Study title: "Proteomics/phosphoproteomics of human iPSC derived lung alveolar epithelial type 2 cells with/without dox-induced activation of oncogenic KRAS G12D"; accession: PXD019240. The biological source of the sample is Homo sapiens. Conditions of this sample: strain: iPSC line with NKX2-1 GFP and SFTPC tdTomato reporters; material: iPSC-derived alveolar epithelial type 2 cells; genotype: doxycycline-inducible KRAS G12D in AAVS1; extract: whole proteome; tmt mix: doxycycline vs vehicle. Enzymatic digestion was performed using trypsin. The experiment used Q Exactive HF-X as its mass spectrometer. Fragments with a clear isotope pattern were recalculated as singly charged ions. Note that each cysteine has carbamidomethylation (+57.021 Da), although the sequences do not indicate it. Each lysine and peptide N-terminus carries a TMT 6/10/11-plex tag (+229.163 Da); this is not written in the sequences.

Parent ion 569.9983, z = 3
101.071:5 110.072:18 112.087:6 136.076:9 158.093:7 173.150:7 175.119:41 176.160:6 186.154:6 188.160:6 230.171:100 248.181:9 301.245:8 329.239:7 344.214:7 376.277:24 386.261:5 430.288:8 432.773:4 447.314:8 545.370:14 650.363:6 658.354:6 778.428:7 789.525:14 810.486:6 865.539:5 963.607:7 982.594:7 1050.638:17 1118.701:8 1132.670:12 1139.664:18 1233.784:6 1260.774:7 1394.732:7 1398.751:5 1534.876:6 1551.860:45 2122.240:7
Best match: NYKVSPLASDR - very strong, 99%
Modifications: only the fixed ones; Molecular formula: C70[13C]8H128N18[15N]2O22; Source protein: RelA-associated inhibitor (PPP1R13L, Q8WUF5); Protein positions: 312-322; Taxon: Homo sapiens; Neutral mass: 1706.973 Da; Order taken from the database: Y2-K3, P6-L7, A8-D10
Labelled peaks: tag ion = 230.171 | y1 = 175.119 | b5 = 1050.638 | Imm-Y = 136.076 | b7 = 1260.774 | y1-NH3 = 158.093 | b1 = 344.214 | b4 = 963.607 | y6 = 658.354 | Imm-R-NH3 = 112.087 | b3++ = 432.773